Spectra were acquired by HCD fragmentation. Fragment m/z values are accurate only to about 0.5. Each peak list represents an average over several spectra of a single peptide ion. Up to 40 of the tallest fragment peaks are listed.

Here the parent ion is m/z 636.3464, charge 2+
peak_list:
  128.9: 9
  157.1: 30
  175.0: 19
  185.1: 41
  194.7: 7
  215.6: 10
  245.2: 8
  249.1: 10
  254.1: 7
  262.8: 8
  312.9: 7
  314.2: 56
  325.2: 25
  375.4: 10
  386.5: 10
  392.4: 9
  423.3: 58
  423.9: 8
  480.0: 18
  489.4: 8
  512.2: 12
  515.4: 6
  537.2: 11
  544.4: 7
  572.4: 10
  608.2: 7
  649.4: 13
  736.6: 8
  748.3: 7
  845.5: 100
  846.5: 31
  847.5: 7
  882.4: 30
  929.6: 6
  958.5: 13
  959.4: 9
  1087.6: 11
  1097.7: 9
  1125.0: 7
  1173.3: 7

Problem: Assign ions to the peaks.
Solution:
845.5,y(7)
423.3,y(7)++
314.2,b(3)
185.1,b(2)
846.5,y(7) isotope
157.1,a(2) or y(1)-H2O
325.2,y(5)++
175.0,y(1)
480.0,y(8)++
958.5,y(8)
649.4,y(5)
512.2,y(4)
1087.6,y(9)
959.4,y(8) isotope
1097.7,b(10)
544.4,y(9)++
748.3,y(6)

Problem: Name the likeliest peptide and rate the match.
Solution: AIEIPVHHAER
Assignment confidence: 99%
Competing matches: none close

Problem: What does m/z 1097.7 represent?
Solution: m/z 1097.7: b(10), the first 10 residues (AIEIPVHHAE), charge 1+.

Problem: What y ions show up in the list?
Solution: y1, y4, y5, y6, y7, y8 and y9.

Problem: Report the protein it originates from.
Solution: Undecaprenyl-phosphate 4-deoxy-4-formamido-L-arabinose transferase (arnC, P77757), residues 195 to 205.

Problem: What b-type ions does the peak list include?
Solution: b2, b3 and b10.